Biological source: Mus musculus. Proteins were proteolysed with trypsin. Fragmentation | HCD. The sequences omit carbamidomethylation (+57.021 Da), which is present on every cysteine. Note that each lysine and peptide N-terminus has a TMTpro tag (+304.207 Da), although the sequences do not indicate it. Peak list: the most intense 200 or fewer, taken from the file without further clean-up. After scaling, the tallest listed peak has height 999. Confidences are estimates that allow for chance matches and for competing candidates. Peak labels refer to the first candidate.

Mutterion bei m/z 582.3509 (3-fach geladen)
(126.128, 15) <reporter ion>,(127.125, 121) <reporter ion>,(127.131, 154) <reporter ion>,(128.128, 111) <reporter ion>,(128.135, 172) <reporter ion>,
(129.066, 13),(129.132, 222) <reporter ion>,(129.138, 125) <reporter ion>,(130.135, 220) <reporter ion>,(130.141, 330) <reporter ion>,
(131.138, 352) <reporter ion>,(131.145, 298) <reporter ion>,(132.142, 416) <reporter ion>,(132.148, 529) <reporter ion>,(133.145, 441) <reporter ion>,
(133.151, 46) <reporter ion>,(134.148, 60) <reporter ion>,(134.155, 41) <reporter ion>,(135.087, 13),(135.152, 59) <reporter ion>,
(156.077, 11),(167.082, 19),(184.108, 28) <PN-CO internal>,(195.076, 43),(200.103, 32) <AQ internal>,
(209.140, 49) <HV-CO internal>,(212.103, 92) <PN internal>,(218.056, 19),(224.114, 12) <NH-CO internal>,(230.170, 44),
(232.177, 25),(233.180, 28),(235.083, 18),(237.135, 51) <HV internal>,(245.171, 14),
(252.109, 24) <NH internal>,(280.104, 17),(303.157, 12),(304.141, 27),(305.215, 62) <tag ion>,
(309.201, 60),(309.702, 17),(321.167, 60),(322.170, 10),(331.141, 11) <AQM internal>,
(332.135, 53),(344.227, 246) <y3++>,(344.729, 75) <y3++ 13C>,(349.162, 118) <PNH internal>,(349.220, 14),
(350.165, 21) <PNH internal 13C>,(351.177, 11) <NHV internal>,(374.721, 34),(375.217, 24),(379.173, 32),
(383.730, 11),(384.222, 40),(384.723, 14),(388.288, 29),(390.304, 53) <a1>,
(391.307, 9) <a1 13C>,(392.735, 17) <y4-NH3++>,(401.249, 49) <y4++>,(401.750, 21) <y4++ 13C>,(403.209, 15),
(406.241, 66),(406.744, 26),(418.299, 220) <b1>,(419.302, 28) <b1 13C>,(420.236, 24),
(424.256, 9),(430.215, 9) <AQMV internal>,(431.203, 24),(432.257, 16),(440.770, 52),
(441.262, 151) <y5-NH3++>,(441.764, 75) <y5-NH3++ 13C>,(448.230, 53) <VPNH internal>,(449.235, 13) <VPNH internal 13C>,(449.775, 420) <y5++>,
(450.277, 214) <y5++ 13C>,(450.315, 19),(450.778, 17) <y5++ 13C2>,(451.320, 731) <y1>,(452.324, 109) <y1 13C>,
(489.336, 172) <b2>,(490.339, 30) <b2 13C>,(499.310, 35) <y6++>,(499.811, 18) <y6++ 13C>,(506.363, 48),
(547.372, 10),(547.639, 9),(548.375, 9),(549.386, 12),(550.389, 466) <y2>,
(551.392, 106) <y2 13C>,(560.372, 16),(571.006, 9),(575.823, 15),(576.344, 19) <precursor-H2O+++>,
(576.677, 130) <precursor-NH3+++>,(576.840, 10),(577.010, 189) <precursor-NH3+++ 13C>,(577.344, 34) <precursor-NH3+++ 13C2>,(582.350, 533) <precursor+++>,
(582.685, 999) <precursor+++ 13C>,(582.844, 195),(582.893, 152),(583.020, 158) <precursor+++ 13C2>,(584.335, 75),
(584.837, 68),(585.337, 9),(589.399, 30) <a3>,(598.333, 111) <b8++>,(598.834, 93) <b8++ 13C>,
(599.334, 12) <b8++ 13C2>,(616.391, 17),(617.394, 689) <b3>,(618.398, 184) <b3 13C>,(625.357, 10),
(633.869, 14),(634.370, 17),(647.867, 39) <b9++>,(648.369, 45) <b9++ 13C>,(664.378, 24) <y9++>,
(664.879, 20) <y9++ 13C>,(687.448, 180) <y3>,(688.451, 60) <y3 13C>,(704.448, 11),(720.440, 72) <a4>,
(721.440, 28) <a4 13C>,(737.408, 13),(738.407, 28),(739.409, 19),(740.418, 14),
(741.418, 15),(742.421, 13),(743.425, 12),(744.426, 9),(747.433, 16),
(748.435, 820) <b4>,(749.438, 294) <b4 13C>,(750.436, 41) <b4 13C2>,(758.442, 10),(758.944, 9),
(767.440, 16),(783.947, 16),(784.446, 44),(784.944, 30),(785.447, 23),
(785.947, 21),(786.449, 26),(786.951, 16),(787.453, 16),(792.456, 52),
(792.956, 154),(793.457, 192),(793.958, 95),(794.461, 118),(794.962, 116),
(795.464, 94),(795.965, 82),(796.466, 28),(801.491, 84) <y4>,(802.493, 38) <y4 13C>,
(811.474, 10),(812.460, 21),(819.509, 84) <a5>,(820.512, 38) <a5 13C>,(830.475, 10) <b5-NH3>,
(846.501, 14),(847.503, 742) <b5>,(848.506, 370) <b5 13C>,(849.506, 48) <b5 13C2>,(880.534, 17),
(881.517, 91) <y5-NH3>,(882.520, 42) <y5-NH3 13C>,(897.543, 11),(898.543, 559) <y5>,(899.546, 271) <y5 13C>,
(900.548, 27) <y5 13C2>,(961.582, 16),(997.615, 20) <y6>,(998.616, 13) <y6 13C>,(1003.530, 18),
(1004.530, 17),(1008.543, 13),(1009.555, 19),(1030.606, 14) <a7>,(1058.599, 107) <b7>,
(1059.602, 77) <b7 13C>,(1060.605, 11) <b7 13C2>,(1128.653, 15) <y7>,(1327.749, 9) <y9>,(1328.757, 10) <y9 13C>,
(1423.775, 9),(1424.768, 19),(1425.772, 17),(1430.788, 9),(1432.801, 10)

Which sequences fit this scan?
IAQMVPNHVK
Estimated confidence: 99%
Not ruled out: -

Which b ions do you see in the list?
b1, b2, b3, b4, b5, b7, b8 and b9.

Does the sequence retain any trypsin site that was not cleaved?
The peptide contains none.